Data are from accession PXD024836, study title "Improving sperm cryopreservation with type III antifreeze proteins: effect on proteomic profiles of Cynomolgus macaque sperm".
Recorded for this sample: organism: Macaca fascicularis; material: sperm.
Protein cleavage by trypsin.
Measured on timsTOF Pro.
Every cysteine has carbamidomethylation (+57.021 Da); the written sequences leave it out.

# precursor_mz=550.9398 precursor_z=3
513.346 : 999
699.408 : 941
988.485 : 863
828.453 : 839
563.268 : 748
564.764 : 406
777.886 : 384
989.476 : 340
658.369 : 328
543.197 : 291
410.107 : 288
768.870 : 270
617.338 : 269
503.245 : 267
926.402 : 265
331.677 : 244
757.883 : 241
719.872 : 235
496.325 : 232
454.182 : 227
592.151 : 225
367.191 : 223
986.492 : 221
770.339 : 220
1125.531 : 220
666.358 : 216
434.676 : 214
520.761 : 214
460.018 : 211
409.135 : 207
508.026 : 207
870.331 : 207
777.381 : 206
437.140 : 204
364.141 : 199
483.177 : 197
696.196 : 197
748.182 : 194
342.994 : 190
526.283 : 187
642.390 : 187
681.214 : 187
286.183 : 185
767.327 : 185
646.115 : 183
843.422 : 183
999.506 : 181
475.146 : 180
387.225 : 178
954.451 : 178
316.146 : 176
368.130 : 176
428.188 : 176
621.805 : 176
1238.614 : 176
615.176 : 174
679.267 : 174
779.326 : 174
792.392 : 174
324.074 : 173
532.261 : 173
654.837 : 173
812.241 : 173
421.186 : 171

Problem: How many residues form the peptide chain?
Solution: Its length is 14 residues.

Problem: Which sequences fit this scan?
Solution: PDTVIHCEGEPIKR, probability 0.99

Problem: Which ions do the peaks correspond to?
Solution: 286.183 y2-NH3 | 316.146 internal DTV | 496.325 y4-NH3 | 513.346 y4 | 526.283 b5 | 563.268 y9^2 | 642.390 y5 | 699.408 y6 | 719.872 y12^2 | 768.870 y13-NH3^2 | 777.381 y13^2 | 777.886 y13^2 isotope | 828.453 y7 | 988.485 y8 | 1125.531 y9 | 1238.614 y10